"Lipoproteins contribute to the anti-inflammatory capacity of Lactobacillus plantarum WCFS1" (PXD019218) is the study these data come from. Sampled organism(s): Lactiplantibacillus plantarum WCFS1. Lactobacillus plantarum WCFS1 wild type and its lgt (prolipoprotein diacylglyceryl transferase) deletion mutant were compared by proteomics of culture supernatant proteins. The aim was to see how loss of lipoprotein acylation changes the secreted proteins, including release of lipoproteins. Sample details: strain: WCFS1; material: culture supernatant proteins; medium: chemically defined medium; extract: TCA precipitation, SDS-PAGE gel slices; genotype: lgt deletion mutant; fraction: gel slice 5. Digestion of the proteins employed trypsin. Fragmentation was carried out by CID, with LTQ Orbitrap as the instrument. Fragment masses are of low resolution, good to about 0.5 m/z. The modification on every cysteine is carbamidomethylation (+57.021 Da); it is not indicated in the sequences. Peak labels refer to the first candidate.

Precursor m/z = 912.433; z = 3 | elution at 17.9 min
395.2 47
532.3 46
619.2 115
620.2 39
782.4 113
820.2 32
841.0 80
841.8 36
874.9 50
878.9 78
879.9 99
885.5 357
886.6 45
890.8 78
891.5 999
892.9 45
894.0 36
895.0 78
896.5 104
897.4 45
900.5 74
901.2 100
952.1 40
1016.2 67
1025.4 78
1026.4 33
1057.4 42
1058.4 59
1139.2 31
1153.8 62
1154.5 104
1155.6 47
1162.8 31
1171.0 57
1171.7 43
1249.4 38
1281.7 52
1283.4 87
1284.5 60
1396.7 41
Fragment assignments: 395.2 y3, 532.3 y4, 619.2 y5, 620.2 y5+i, 782.4 y6, 878.9 y14-H2O²⁺, 896.5 y7, 897.4 y7+i, 952.1 y16²⁺, 1016.2 y17²⁺, 1025.4 y8, 1026.4 y8+i, 1154.5 y9, 1155.6 y9+i, 1171.0 b21²⁺, 1283.4 y10, 1284.5 y10+i, 1396.7 y11
Peptide call: LTAGSKM[+15.9949]KAGTYNLEEENYSHGYR
ID confidence: 0.99
Modifications: oxidation on M7
Elemental formula: C117H179N33O41S
Theoretical neutral mass: 2734.2657 Da
Matched intensity: 33%
Backbone bonds with an ion: 11 of 23
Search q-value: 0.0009
Protein's organism: Lactiplantibacillus plantarum